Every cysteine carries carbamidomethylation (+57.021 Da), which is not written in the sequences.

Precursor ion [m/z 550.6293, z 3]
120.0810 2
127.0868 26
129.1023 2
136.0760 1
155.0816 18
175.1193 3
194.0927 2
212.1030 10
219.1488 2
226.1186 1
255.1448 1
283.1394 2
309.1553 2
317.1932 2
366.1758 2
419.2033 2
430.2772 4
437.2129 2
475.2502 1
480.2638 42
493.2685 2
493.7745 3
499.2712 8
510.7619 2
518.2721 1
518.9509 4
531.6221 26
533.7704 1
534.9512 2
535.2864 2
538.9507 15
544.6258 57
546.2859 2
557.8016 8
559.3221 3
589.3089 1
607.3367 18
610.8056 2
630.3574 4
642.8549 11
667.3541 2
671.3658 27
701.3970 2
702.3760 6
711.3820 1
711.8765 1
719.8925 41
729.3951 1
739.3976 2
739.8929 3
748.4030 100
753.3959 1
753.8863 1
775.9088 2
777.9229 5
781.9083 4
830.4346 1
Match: GPGPGAVQREAAELAAR 0.99
Bonds covered: 15 of 16
Precursor neutral mass: 1648.866 Da
Order not fixed by the main ion series: none
Ion assignments: 127.0868 = a2; 155.0816 = b2; 175.1193 = y1; 194.0927 = b3-H2O; 212.1030 = b3; 226.1186 = internal PGA; 283.1394 = internal GPGA; 309.1553 = b4; 317.1932 = y3; 366.1758 = b5; 419.2033 = b6-H2O; 430.2772 = y4; 437.2129 = b6; 475.2502 = b10++; 480.2638 = y14+++; 493.7745 = y9++; 499.2712 = y15+++; 510.7619 = b11++; 518.2721 = b7-H2O; 531.6221 = y16+++; 544.6258 = precursor-H2O+++; 546.2859 = b12++; 557.8016 = y10++; 559.3221 = y5; 607.3367 = y11++; 610.8056 = b13++; 630.3574 = y6; 642.8549 = y12++; 671.3658 = y13++; 701.3970 = y7; 711.3820 = y14-NH3++; 719.8925 = y14++; 739.3976 = y15-H2O++; 739.8929 = y15-NH3++; 748.4030 = y15++; 830.4346 = y8

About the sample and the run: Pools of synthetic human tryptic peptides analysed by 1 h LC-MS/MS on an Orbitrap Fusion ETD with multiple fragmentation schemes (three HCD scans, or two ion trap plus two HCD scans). Recorded for this sample: run type: standard. Fragmented using HCD. Material: synthetic peptides.